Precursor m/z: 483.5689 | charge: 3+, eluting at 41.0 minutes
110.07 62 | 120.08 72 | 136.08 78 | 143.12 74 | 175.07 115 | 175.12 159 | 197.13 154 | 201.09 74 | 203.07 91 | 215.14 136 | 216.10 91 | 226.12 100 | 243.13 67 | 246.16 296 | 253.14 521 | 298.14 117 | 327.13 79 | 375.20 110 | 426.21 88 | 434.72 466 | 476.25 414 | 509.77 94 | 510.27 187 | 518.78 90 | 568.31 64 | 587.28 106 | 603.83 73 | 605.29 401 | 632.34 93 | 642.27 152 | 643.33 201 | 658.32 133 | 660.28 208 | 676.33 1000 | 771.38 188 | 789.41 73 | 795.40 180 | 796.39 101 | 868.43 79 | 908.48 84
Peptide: [+43.0058]-DALESTLAETEAR (near certain, 99%)
Modifications: carbamylation on the N-terminus
Formula: C58H97N17O26
Calculated monoisotopic mass: 1447.6791 Da
Precursor error: +4.0 ppm
Intensity explained: 51%
Cleavages seen: 7 of 12
From protein: Keratin, type I cuticular Ha5 (KRT35, Q92764)
Taxon: Homo sapiens
Measured neutral mass: 1447.685 Da
Residues whose order the peaks leave open: D1-T6
Peak annotations:
y1 175.12
int TL-H2O 197.13
int AE 201.09
int TL 215.14
int LE 243.13
y2 246.16
y3 375.20
y4 476.25
y5-H2O 587.28
y5 605.29
b6-H2O 642.27
y6-H2O 658.32
b6 660.28
y6 676.33
y7 789.41

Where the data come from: Material from Homo sapiens was analysed. Enzymatic digestion was performed using trypsin. Ion dissociation was performed by HCD.